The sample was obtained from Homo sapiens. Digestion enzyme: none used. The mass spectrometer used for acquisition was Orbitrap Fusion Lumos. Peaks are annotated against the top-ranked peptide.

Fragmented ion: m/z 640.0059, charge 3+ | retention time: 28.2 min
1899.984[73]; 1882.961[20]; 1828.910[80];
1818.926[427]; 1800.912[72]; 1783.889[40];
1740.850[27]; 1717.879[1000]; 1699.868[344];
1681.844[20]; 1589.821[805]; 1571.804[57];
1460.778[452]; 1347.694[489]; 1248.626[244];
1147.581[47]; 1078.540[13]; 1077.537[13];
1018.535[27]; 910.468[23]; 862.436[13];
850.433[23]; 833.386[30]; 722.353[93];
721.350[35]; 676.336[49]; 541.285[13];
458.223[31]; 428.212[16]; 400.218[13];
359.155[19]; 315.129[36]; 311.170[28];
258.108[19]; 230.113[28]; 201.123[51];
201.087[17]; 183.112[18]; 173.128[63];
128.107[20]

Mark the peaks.
y6 676.336, y8 +SV 862.436, y9 +R 1018.535, y10 +E 1147.581, y11 +T 1248.626, y12 +V 1347.694, y13 +I 1460.778, y14 +E 1589.821, y15 +Q 1717.879, y16 +T 1818.926, b2 +VT 201.123, b4 +QE 458.223, y2-NH3 201.087, y14-H2O 1571.804, y15-H2O 1699.868, y15-H2O²⁺ 850.433, y16-H2O 1800.912, b2-H2O 183.112, b3-H2O 311.170, a2 173.128, internal-TQ 230.113, internal-QE 258.108, internal-TQE 359.155

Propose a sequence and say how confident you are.
VTQEIVTERSVSSRQAQ
Probability: 99%

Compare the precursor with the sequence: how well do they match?
The computed m/z is 640.0045; the error is therefore +2.2 ppm.

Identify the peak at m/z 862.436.
For m/z 862.436, the assignment is y8: the last 8 residues (SVSSRQAQ), charge 1+.